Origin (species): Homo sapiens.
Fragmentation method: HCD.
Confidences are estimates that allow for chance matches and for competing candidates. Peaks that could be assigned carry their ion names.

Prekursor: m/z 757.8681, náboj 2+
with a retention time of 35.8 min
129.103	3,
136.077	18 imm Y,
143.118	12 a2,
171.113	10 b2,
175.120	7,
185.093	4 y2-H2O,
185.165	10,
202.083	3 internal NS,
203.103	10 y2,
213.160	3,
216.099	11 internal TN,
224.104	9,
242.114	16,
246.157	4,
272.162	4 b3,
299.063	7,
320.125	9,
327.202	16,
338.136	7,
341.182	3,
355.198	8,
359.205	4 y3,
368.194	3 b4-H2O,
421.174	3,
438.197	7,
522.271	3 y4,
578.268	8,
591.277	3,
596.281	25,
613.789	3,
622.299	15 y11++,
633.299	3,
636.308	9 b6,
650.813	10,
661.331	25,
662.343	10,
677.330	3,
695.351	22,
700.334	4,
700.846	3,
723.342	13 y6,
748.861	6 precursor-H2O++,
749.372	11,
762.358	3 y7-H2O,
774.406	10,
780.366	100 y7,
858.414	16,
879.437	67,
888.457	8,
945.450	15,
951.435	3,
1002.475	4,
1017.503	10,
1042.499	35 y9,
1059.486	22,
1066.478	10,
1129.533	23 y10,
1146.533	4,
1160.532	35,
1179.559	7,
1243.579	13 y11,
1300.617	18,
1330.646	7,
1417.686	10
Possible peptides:
1. GLTNSYVGSNYRPS: near certain
PTMs: none; Explained intensity: 38%; Organism: Homo sapiens; Precursor neutral mass: 1513.722 Da